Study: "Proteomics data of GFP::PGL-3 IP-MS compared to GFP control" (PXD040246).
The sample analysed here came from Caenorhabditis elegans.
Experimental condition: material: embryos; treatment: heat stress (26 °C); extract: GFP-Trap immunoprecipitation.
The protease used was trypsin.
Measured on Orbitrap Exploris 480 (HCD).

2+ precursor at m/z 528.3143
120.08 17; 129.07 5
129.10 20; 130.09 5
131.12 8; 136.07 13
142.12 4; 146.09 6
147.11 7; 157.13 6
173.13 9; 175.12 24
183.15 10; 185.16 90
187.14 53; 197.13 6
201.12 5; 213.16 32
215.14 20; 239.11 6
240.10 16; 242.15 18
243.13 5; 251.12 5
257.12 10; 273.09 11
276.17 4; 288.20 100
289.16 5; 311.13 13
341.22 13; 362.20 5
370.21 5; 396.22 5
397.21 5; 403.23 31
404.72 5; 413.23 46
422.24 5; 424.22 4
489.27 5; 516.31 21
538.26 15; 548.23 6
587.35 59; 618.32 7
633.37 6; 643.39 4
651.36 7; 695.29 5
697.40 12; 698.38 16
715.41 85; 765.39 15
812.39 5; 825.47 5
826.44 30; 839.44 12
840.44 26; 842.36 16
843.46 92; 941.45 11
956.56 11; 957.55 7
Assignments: 175.12 y1, 185.16 a2, 213.16 b2, 242.15 internal LQ, 257.12 internal QQ, 288.20 y2, 341.22 b3, 370.21 internal LQQ, 403.23 y3, 413.23 y7-H2O++, 422.24 y7++, 516.31 y4, 587.35 y5, 697.40 y6-H2O, 698.38 y6-NH3, 715.41 y6, 826.44 y7-NH3, 843.46 y7
Suggested sequence: VLQQAIDLR
ID confidence: 99%
Mods: none; Mass error: +0.5 ppm; Matched intensity: 61%; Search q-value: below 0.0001; From protein: Kinetochore-associated protein rod-1 (rod-1, Q20849); Species: Caenorhabditis elegans; Residues whose order the peaks leave open: V1-L2